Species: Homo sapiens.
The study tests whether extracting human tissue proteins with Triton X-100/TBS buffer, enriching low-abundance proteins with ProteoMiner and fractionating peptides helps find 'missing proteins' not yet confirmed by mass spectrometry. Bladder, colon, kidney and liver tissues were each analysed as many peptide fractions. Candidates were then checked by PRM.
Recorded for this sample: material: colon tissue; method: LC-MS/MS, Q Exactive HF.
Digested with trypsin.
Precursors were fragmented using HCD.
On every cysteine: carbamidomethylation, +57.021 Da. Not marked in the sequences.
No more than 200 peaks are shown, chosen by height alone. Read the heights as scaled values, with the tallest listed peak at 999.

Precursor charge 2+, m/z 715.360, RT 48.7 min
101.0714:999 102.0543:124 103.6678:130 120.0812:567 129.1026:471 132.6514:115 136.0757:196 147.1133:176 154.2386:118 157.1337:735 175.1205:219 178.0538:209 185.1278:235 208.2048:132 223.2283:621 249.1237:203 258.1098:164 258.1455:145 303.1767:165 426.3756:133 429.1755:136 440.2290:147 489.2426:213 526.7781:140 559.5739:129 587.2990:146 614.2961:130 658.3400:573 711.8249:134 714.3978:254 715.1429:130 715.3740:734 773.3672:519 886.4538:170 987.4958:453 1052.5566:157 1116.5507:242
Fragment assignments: y1 +R at 175.1205 | y2 +Q at 303.1767 | y3 +H at 440.2290 | y4 +F at 587.2990 | y5 +A at 658.3400 | y6 +D at 773.3672 | y7 +I at 886.4538 | y8 +T at 987.4958 | y9 +E at 1116.5507 | b2 +AL at 185.1278 | y10-H2O^2+ at 614.2961 | a2 at 157.1337 | imm Q at 101.0714 | imm E at 102.0543 | imm F at 120.0812
Ranking:
* ALQ[Deamidated]ETIDAFHQR (55%)
* ALQETIDAFHQR at M+1 (40%)
Source protein: FYVE, RhoGEF and PH domain-containing protein 4 (FGD4, Q96M96)
Position in protein: 515-526